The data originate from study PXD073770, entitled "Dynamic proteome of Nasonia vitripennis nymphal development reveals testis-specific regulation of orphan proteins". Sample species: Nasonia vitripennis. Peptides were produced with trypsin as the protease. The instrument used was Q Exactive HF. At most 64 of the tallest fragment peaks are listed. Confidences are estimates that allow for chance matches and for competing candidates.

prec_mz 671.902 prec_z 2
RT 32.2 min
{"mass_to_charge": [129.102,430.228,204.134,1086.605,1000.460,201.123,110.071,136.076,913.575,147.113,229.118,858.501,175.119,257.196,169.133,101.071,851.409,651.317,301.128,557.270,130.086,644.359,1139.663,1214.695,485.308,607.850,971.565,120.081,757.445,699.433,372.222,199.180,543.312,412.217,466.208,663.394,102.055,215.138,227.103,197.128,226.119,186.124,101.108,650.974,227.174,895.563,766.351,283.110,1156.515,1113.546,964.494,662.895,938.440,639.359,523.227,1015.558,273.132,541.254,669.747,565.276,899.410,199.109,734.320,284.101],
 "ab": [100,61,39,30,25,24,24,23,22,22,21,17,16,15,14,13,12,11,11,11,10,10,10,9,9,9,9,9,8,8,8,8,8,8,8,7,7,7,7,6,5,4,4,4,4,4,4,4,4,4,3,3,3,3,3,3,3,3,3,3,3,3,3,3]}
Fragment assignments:
101.108 → a1
102.055 → E immonium
129.102 → y1-H2O
130.086 → y1-NH3
147.113 → y1
186.124 → y2-H2O
197.128 → internal-IT-H2O
199.109 → internal-PE-CO
201.123 → internal-DI-CO
204.134 → y2
215.138 → internal-IT
227.103 → internal-PE
229.118 → internal-DI
257.196 → b2
372.222 → b3
412.217 → y4-H2O
430.228 → y4
485.308 → b4
543.312 → y5
607.850 → y11++
644.359 → y6
662.895 → p-H2O++
663.394 → p-NH3++
699.433 → b6
757.445 → y7
858.501 → y8
895.563 → b8-H2O
913.575 → b8
971.565 → y9
1086.605 → y10
1139.663 → b10
1214.695 → y11
Suggested sequence: KKDITLTLPEGK (0.99)
Modified residues: none
Formula: C60H107N15O19
Matched intensity: 67%
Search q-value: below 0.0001